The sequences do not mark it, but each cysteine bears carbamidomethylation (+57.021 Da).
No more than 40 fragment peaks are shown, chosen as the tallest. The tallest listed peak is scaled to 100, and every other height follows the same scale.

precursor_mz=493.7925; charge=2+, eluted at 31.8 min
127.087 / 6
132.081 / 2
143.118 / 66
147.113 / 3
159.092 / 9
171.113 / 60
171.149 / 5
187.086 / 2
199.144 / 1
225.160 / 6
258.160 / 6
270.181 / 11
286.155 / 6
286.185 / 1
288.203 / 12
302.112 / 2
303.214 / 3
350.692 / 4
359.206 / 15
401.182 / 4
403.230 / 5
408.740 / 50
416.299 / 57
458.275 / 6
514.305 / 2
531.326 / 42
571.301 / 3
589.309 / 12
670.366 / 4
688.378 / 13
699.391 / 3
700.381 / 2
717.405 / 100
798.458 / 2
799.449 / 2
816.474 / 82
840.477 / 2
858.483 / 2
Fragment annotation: y1 (147.113); y2 (303.214); y3 (416.299); y4 (531.326); y5 (717.405); y5(2+) (359.206); y6 (816.474); y6(2+) (408.740); y7(2+) (458.275); b2 (171.113); b3 (270.181); b7 (840.477); y2-NH3 (286.185); y5-H2O (699.391); y5-NH3 (700.381); y5-NH3(2+) (350.692); y6-H2O (798.458); y6-NH3 (799.449); a2 (143.118); int. VV-CO (171.149); int. VV (199.144); int. VW-CO (258.160); int. VW (286.155); int. WD (302.112); int. VWD (401.182); int. WDLR (571.301); imm W (159.092)
Putative peptide: AVVWDLRK
Match probability: 99%
Mods: none
Precursor mass error: -0.5 ppm
Protein match: Protein transport protein Sec31B (SEC31B, Q9NQW1)
Organism: Homo sapiens
Precursor neutral mass: 985.570 Da

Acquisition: Species: Homo sapiens. Peptides were generated by digestion with trypsin. Precursors were fragmented using HCD.